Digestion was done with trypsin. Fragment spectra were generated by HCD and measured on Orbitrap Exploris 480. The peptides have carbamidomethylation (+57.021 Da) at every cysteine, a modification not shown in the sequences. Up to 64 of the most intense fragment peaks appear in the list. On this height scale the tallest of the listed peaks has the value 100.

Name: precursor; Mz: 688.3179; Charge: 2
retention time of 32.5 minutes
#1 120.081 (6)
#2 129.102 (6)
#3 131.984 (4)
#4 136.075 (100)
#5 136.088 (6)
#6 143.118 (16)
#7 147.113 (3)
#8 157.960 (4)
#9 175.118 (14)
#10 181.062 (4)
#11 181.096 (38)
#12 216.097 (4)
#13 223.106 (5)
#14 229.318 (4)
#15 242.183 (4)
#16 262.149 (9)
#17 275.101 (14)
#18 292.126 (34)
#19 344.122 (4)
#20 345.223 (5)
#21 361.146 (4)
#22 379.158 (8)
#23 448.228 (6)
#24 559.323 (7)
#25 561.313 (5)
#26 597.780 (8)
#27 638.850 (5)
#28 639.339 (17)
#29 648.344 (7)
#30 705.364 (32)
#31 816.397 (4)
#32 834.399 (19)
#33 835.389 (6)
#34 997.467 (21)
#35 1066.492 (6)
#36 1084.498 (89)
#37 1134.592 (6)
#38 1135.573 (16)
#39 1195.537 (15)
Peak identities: y1 +R at 175.12 | y2 +S at 262.15 | y3 +W at 448.23 | y4 +L at 561.31 | y5 +S at 648.34 | y6 +G at 705.36 | y7 +E at 834.40 | y8 +Y at 997.47 | y9 +S at 1084.50 | b2 +YQ at 292.13 | b3 +S at 379.16 | y7-H2O at 816.40 | y9-H2O at 1066.49 | y10-NH3 at 1195.54 | y10-H2O++ at 597.78 | b2-NH3 at 275.10 | b3-H2O at 361.15 | int(QS) at 216.10 | Y immonium at 136.08
Possible identities:
1) YQSYEGSLWSR	0.99
Modifications: none; Precursor error: +0.6 ppm; Bond coverage: 9 of 10; Measured neutral mass: 1374.621 Da